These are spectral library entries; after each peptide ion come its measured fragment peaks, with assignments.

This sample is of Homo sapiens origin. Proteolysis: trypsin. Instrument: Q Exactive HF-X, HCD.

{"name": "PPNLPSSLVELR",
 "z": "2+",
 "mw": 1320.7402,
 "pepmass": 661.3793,
 "msms": [[100.054,3.08],[100.061,2.55],[100.166,2.02],[101.072,1.74],[110.072,2.42],[115.087,1.97],[120.081,2.01],[126.055,8.77],[129.103,2.71],[136.075,2.63],[141.103,4.25],[157.098,2.21],[158.093,2.87,"y1-NH3"],[159.113,2.31],[167.083,2.44],[167.119,4.43,"a2"],[169.098,5.38],[173.129,4.52,"int(SL-CO)"],[175.119,18.53,"y1"],[183.113,3.79,"int(SL-H2O)"],[184.109,3.62,"int(PN-CO)"],[185.165,3.36],[195.113,5.87,"b2"],[200.139,10.87,"int(NL-CO)"],[201.124,4.59,"int(SL)"],[204.088,2.41],[212.104,53.60,"int(PN)"],[215.477,1.94],[228.135,3.07,"int(NL)"],[270.146,5.37],[280.167,3.51],[283.711,1.95],[288.204,40.42,"y2"],[297.192,3.86],[301.294,11.18],[309.156,23.26,"b3"],[325.188,28.09,"int(PNL)"],[352.545,1.83],[394.246,37.95,"a4"],[422.242,25.42,"b4"],[450.767,9.33,"y8^2"],[451.262,4.94],[516.315,4.04,"y4"],[523.776,2.67],[524.275,3.11],[536.752,2.42],[580.315,2.89],[612.855,12.87,"y11^2"],[613.355,18.38,"y11^2 iso1"],[652.372,2.65,"p-H2O^2"],[652.870,5.30,"p-NH3^2"],[653.371,8.87],[716.430,3.27,"y6"],[752.725,2.50],[803.469,8.20,"y7"],[806.429,2.01,"b8"],[821.354,2.43],[900.519,100.00,"y8"],[900.677,1.59],[905.523,2.53,"b9"],[988.478,2.27],[1013.607,14.17,"y9"],[1034.558,7.33,"b10"],[1088.771,2.40],[1127.641,13.22,"y10"],[1224.691,13.06,"y11"],[1225.712,9.35]]}
Assignment confidence: very strong

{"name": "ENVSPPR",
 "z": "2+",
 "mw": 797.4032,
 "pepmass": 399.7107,
 "msms": [[101.072,2.71],[102.056,9.82,"a1"],[110.072,3.46],[112.088,2.29,"immonium R-NH3"],[115.087,1.75],[116.071,1.37],[120.082,1.52],[124.040,1.53],[127.087,2.31],[129.103,4.46],[136.076,3.93],[141.260,1.27],[147.114,2.66],[155.082,5.46],[157.063,1.46],[157.098,3.98,"int(SP-CO)"],[158.093,2.30,"y1-NH3"],[159.114,6.08,"int(VS-CO)"],[169.098,2.60,"int(VS-H2O)"],[175.016,2.70],[175.103,1.75],[175.120,35.86,"y1"],[181.062,5.96],[185.093,2.65,"int(SP)"],[185.117,15.06],[186.124,5.22,"int(NV-CO)"],[187.109,8.90,"int(VS)"],[197.106,2.15],[198.089,2.64],[199.072,8.91],[204.136,2.16],[209.058,6.08],[212.140,1.84],[212.781,3.24],[212.802,1.90],[214.119,1.91,"int(NV)"],[216.098,4.20,"a2"],[222.118,1.26],[226.083,32.01,"b2-H2O"],[226.120,1.63],[227.066,2.62,"b2-NH3"],[228.634,2.29,"y4^2"],[234.124,1.76],[244.094,33.33,"b2"],[254.165,1.27,"y2-H2O"],[255.146,2.76,"y2-NH3"],[264.135,2.86],[269.162,2.01,"y5-H2O^2"],[271.174,1.42],[272.173,14.97,"y2"],[280.130,27.42],[288.204,1.80],[293.191,1.86],[297.157,23.12],[298.153,2.33],[301.188,10.40],[301.311,4.58],[306.659,3.61],[308.127,2.31],[325.153,9.99,"b3-H2O"],[326.134,1.50,"b3-NH3"],[341.147,1.41],[342.638,1.74],[343.164,2.56,"b3"],[349.152,1.92],[351.216,7.78,"y3-H2O"],[351.646,1.97],[352.197,6.52,"y3-NH3"],[367.163,13.10],[369.226,100.00,"y3"],[369.267,1.73],[369.281,1.63],[373.188,2.29],[387.274,2.12],[394.174,3.20],[395.157,12.08],[412.184,7.04,"b4-H2O"],[413.173,2.35,"b4-NH3"],[426.247,3.10],[438.248,2.78,"y4-H2O"],[439.234,1.55,"y4-NH3"],[446.201,1.52],[456.259,97.75,"y4"],[458.252,1.57],[467.236,3.73],[484.266,1.59],[485.251,3.40],[488.318,2.47],[502.276,2.66],[537.311,1.37],[555.328,29.54,"y5"],[567.362,3.31],[585.382,7.74],[586.372,1.33],[613.323,1.55],[664.308,1.39],[669.375,2.00,"y6"],[680.340,1.58],[686.239,1.47]]}
Assignment confidence: very strong

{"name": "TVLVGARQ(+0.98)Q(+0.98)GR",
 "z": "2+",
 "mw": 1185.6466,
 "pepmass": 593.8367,
 "msms": [[102.056,3.46],[106.394,1.93],[120.082,8.32],[136.077,8.51],[155.082,1.82],[158.093,4.37,"y1-NH3"],[171.150,2.31],[172.110,1.93],[173.130,8.70,"a2"],[175.120,12.81,"y1"],[183.114,13.39,"b2-H2O"],[185.166,21.85],[195.115,1.86],[199.145,2.03],[199.182,5.26],[201.125,80.52,"b2"],[201.142,1.38],[211.109,13.59],[213.161,20.94],[215.117,2.14,"y2-NH3"],[227.176,8.45],[229.094,2.86],[229.120,85.64],[232.142,23.30,"y2"],[239.097,2.59],[243.135,5.51],[279.135,1.86],[281.117,2.98],[282.183,8.58],[284.124,1.83],[285.011,5.18],[297.182,3.34],[301.309,10.04],[310.178,28.74],[312.230,3.24],[314.120,2.62],[314.208,6.62,"b3"],[326.246,8.92],[328.189,54.15],[340.222,2.09,"b7-H2O^2"],[342.203,7.47],[352.197,2.09],[355.072,9.24],[356.221,2.64],[361.185,5.60,"y3"],[369.227,7.74],[395.267,8.69,"b4-H2O"],[396.257,2.29],[413.278,6.23,"b4"],[423.263,21.13],[441.273,19.10],[445.204,2.17],[455.290,8.89],[462.234,26.03],[515.265,3.65],[516.248,2.97],[533.271,67.14],[533.362,3.70],[536.345,7.54],[541.838,3.38],[542.350,1.86],[554.357,7.37],[584.364,2.52],[584.778,1.98],[584.872,2.67],[615.318,2.86],[632.341,100.00],[727.410,2.74],[745.425,79.98],[774.394,11.41,"y7"],[841.496,2.17],[858.511,50.29],[873.466,6.79,"y8"],[957.580,26.88],[986.549,2.70,"y9"],[1102.437,3.68]]}
Assignment confidence: strong